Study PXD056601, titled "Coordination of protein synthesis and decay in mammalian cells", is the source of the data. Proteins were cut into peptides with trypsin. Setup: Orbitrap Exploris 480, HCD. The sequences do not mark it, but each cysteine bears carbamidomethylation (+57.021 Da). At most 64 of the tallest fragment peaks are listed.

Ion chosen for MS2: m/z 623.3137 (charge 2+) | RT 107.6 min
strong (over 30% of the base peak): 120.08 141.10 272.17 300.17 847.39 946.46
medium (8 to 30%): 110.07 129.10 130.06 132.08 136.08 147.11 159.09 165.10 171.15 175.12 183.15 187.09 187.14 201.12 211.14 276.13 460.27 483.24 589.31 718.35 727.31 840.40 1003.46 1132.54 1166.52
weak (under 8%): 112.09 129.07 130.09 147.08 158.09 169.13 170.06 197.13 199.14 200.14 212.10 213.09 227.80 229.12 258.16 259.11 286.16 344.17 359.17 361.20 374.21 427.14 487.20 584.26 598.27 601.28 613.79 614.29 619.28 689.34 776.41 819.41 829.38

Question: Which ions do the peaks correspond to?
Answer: 175.12 (y1); 361.20 (y2); 460.27 (y3); 589.31 (y4); 718.35 (y5); 847.39 (y6); 946.46 (y7); 1132.54 (y8); 300.17 (b2); 158.09 (y1-NH3); 344.17 (y2-NH3); 286.16 (y4-H2O^2+); 829.38 (y6-H2O); 272.17 (a2); 201.12 (internal VE-CO); 229.12 (internal VE); 487.20 (internal VEEE); 112.09 (immonium R-NH3); 159.09 (immonium W)

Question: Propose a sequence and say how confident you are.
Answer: LWVEEEVWR
Confidence in the match: 0.99

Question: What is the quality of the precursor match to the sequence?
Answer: Theoretical m/z 623.3168; mass error -4.9 ppm.

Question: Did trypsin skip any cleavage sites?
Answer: No, none.

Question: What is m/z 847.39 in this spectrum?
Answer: The peak at m/z 847.39 is assigned to y6, which represents the last 6 residues (EEEVWR), charge 1+.